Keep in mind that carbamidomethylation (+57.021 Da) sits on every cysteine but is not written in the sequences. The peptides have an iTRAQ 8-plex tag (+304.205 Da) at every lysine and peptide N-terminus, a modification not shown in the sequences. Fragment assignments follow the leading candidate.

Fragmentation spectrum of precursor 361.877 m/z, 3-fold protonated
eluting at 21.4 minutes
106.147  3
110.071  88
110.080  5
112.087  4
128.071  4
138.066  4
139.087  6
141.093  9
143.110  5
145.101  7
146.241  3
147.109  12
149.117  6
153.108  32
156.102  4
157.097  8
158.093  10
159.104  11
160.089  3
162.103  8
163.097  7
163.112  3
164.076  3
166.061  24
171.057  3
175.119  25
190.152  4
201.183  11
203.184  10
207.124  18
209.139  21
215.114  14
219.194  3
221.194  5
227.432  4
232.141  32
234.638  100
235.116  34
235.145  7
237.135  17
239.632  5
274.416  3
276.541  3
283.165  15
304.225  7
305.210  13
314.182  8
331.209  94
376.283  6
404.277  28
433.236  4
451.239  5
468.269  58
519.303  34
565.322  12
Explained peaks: 110.071 immonium H; 112.087 immonium R-NH3; 157.097 internal-VG; 158.093 y1-NH3; 175.119 y1; 209.139 internal-HV-CO; 215.114 y2-NH3; 232.141 y2; 234.638 y4++; 237.135 internal-HV; 283.165 y5++; 314.182 y3-NH3; 331.209 y3; 376.283 a1; 404.277 b1; 451.239 y4-NH3; 468.269 y4; 519.303 b2; 565.322 y5
Possible peptides: {"VDPHVGR": 0.99}
PTMs: only the fixed ones; Calculated mass: 1082.6139 Da; Cleavages seen: 6 of 6; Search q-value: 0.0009; Residues the ladder does not order: none

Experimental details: Origin (species): Capra hircus. Proteins were proteolysed with trypsin. Mass spectrometer used: Q Exactive HF.